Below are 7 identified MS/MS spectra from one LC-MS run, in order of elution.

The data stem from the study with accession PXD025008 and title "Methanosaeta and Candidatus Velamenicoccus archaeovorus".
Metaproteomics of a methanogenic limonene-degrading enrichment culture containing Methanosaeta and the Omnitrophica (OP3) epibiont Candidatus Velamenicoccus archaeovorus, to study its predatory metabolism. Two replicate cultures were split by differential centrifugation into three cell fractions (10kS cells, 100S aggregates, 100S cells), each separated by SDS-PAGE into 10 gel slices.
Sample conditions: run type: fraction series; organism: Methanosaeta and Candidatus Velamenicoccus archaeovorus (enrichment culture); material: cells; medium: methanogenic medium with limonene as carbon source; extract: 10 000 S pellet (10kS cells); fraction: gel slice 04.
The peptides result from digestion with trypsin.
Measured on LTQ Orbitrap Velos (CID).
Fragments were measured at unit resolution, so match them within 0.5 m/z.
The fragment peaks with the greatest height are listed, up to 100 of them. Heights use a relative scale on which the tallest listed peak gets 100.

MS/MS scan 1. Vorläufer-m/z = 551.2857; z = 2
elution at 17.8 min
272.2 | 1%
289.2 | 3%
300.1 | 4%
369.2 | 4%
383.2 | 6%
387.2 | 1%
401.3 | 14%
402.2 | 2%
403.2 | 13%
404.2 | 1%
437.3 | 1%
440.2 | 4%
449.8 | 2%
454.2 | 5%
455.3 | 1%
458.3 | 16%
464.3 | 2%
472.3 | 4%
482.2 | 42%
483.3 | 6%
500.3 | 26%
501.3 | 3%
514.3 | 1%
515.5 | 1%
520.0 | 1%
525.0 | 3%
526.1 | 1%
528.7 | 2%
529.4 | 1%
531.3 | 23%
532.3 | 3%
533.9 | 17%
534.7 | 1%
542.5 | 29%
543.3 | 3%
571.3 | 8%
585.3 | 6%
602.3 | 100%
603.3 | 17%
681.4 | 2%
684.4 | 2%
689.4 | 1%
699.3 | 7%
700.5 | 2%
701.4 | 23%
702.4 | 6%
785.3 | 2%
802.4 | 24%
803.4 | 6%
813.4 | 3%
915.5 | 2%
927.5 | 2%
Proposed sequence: ADITVAQNNR
P(correct): 0.99
Explained intensity: 85%; Bond coverage: 7 of 9; Measured neutral mass: 1100.557 Da
Interpreted peaks:
- y2, 289.2
- b3, 300.1
- b4-18, 383.2
- b4, 401.3
- b4+i, 402.2
- y3, 403.2
- y3+i, 404.2
- y8^2, 458.3
- a5, 472.3
- b5-18, 482.2
- b5, 500.3
- b5+i, 501.3
- y4, 531.3
- y4+i, 532.3
- precursor-18^2, 542.5
- b6, 571.3
- y5-17, 585.3
- y5, 602.3
- y5+i, 603.3
- b7-18, 681.4
- b7, 699.3
- b7+i, 700.5
- y6, 701.4
- y6+i, 702.4
- y7, 802.4
- y7+i, 803.4
- b8, 813.4

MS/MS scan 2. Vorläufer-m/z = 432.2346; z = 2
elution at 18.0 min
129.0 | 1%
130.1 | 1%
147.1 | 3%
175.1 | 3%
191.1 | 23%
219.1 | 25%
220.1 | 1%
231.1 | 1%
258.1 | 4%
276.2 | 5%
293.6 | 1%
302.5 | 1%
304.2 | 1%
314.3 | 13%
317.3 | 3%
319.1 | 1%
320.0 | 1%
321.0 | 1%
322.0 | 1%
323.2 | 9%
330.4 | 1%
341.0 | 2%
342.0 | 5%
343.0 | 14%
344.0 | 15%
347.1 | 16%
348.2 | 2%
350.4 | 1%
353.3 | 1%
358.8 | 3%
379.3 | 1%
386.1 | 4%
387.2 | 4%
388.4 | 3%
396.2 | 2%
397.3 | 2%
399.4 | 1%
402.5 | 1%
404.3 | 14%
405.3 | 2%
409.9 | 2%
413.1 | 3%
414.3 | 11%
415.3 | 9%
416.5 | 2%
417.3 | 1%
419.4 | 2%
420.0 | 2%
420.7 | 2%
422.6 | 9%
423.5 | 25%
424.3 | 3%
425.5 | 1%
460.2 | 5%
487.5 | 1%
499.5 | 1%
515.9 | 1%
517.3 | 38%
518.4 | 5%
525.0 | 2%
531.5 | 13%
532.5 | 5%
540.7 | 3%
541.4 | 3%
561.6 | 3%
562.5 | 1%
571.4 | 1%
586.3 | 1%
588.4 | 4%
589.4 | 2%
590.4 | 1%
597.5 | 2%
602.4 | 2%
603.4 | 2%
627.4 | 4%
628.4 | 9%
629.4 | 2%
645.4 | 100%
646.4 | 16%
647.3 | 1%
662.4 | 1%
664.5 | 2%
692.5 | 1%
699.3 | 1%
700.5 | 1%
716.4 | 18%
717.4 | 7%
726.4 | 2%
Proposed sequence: FAQIQEK
P(correct): 0.99
Explained intensity: 66%; Bond coverage: 6 of 6; Measured neutral mass: 862.455 Da
Interpreted peaks:
- y1, 147.1
- a2, 191.1
- b2, 219.1
- y2-18, 258.1
- y2, 276.2
- y5-18^2, 314.3
- y5^2, 323.2
- b3, 347.1
- y6^2, 358.8
- y3, 404.3
- y3+i, 405.3
- precursor-18^2, 423.5
- b4, 460.2
- y4, 517.3
- y4+i, 518.4
- b5, 588.4
- b5+i, 589.4
- y5-18, 627.4
- y5-17, 628.4
- y5-17+i, 629.4
- y5, 645.4
- y5+i, 646.4
- y6, 716.4
- b6, 717.4

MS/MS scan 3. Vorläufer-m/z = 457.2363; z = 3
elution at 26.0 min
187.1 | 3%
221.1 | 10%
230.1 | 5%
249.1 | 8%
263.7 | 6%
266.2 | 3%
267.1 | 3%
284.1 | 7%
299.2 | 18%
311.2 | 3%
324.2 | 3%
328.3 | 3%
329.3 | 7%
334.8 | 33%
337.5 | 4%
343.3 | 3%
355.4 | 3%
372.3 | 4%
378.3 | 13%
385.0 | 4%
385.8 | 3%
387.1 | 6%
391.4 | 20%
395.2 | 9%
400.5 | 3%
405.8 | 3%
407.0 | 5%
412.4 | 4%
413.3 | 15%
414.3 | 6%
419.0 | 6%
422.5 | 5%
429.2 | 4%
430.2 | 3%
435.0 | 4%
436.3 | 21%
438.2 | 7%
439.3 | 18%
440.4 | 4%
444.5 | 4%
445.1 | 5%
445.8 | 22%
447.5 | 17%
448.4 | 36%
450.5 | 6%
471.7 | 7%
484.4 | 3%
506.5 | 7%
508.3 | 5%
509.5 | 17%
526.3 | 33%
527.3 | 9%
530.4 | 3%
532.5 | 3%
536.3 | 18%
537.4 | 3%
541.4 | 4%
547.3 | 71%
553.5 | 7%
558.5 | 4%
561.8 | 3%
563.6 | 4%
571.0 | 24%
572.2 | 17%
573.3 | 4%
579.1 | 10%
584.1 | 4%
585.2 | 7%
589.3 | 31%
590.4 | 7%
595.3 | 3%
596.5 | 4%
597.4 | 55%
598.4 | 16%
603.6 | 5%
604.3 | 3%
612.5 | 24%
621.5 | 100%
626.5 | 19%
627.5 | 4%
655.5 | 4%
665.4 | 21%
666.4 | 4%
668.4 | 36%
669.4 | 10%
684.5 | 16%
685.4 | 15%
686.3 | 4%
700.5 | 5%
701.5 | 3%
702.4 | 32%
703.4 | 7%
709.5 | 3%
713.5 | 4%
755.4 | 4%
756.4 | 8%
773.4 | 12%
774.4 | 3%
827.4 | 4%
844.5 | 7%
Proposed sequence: KTEDDIAALEHK
P(correct): 0.99
Explained intensity: 49%; Bond coverage: 8 of 11; Measured neutral mass: 1368.687 Da
Interpreted peaks:
- b2, 230.1
- y2, 284.1
- y5^2, 299.2
- y6^2, 334.8
- b7-18^2, 378.3
- y7^2, 391.4
- y3-18, 395.2
- y3, 413.3
- y3+i, 414.3
- y4-18, 508.3
- y4, 526.3
- y4+i, 527.3
- y10^2, 571.0
- b5, 589.3
- b5+i, 590.4
- y5, 597.4
- y5+i, 598.4
- b11^2 or y11-18^2, 612.5
- y11^2, 621.5
- y6, 668.4
- y6+i, 669.4
- b6, 702.4
- b6+i, 703.4
- b7-17, 756.4
- b7, 773.4
- b7+i, 774.4
- b8, 844.5

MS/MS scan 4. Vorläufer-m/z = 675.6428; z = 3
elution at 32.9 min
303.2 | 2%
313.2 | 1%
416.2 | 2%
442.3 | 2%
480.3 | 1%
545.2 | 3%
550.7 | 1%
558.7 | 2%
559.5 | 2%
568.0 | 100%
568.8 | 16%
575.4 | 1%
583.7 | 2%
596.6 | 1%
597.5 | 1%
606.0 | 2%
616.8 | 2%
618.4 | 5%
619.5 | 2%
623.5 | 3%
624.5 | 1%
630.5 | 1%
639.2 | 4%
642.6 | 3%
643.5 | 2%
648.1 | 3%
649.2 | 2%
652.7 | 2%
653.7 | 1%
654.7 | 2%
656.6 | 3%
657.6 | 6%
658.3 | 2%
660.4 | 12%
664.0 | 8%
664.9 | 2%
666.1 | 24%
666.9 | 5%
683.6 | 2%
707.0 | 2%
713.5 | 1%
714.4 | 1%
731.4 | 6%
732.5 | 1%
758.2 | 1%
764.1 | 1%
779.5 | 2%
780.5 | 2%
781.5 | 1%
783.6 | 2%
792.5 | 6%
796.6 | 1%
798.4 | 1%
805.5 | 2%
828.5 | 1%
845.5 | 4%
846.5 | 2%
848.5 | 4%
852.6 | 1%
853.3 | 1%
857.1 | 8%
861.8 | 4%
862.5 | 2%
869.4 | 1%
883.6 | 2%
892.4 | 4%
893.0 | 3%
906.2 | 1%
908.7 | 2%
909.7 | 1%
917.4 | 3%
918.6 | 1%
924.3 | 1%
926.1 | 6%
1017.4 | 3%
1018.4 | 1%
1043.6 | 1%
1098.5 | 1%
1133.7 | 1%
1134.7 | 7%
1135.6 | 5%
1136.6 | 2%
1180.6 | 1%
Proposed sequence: GAIAEGNTTSDYNADEIQR
P(correct): 0.99
Explained intensity: 17%; Bond coverage: 10 of 18; Measured neutral mass: 2023.907 Da
Interpreted peaks:
- y3, 416.2
- y4, 545.2
- y5, 660.4
- y6, 731.4
- y6+i, 732.5
- y14^2, 792.5
- y7, 845.5
- y7+i, 846.5
- y15^2, 857.1
- y16^2, 892.4
- b18^2, 926.1
- b11, 1017.4
- b11+i, 1018.4

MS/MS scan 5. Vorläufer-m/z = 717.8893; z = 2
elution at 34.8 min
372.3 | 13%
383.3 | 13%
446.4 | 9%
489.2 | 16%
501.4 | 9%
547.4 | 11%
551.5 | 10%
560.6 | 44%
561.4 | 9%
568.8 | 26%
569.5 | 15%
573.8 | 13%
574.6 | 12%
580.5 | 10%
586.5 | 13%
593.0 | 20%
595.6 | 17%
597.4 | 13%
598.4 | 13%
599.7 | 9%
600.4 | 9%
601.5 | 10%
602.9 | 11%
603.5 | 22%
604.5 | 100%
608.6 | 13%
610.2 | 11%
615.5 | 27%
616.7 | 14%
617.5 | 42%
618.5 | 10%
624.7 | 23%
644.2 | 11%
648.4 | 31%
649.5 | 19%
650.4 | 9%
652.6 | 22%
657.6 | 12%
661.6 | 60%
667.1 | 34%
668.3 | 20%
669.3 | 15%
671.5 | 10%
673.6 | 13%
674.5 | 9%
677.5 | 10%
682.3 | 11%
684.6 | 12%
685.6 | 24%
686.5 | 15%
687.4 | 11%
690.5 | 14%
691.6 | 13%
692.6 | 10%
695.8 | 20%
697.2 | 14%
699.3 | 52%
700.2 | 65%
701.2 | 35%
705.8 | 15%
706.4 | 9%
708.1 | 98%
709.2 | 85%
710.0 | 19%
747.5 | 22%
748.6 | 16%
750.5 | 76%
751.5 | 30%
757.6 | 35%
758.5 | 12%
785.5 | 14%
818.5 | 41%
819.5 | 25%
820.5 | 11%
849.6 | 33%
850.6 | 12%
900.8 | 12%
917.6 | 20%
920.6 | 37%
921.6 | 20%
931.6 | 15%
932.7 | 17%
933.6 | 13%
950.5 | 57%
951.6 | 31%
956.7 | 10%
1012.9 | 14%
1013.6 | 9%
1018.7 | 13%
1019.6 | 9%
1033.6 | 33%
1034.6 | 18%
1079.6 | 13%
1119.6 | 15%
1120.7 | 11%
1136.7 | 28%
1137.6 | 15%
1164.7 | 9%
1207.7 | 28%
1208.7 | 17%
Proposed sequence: INAGETVFNSVKR
P(correct): 0.99
Explained intensity: 26%; Bond coverage: 9 of 12; Measured neutral mass: 1433.764 Da
Interpreted peaks:
- y5, 603.5
- y11^2, 604.5
- y12^2, 661.6
- y6, 750.5
- y6+i, 751.5
- y7, 849.6
- y7+i, 850.6
- y8, 950.5
- y8+i, 951.6
- b10, 1033.6
- b10+i, 1034.6
- y9, 1079.6
- y10, 1136.7
- y10+i, 1137.6
- y11, 1207.7
- y11+i, 1208.7

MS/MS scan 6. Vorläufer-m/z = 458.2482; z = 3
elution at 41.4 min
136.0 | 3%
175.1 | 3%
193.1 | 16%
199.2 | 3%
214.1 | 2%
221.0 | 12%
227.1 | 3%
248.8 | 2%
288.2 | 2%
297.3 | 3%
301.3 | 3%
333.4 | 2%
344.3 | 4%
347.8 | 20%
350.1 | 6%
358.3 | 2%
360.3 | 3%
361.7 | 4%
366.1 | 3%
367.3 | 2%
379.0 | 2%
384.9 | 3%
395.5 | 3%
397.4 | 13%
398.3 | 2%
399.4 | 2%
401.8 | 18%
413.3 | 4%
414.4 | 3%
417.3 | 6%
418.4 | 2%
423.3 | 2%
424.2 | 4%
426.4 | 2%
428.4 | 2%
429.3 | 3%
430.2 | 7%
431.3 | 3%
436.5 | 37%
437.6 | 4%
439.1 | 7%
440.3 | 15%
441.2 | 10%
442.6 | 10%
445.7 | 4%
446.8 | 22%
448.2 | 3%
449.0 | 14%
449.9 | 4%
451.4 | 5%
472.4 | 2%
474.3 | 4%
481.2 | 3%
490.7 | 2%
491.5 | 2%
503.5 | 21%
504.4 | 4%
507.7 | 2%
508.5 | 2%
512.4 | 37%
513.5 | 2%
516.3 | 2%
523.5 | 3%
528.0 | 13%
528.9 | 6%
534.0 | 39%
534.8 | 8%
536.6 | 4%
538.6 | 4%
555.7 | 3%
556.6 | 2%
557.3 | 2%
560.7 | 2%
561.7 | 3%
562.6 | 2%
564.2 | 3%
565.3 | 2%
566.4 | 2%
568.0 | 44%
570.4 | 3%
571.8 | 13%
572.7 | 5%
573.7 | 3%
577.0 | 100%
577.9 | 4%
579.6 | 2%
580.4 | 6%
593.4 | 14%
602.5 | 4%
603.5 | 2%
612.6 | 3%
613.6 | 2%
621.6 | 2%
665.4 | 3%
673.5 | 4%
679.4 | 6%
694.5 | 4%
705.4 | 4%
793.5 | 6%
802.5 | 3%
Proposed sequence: GYEMVVTPHVLK
P(correct): 0.99
Explained intensity: 45%; Bond coverage: 6 of 11; Measured neutral mass: 1371.723 Da
Interpreted peaks:
- immonium Y, 136.0
- a2, 193.1
- b2, 221.0
- y6^2, 347.8
- b3, 350.1
- y7^2, 397.4
- y8^2, 446.8
- b4, 481.2
- y9-18^2, 503.5
- y9^2, 512.4
- y10-18^2, 568.0
- y10^2, 577.0
- y5, 593.4
- b6, 679.4
- y6, 694.5
- y7, 793.5

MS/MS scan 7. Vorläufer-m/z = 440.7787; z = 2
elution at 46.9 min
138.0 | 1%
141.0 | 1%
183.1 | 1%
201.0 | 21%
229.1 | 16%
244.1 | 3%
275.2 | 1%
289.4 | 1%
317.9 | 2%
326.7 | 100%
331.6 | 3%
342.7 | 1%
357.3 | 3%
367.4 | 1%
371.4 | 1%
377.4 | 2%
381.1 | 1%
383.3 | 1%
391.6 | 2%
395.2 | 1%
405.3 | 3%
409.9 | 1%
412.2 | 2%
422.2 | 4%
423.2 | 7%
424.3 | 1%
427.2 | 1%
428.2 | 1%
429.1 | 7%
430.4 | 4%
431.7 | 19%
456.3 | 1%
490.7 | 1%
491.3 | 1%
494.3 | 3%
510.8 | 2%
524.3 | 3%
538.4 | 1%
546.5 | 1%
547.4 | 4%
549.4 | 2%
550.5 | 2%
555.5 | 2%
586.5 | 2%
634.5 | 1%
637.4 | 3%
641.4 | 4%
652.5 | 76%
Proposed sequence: DLPVVLPK
P(correct): 0.99
Explained intensity: 76%; Bond coverage: 4 of 7; Measured neutral mass: 879.543 Da
Interpreted peaks:
- a2, 201.0
- b2, 229.1
- y2, 244.1
- y6^2, 326.7
- y3, 357.3
- precursor-18^2, 431.7
- b5, 524.3
- y5, 555.5
- b6, 637.4
- y6, 652.5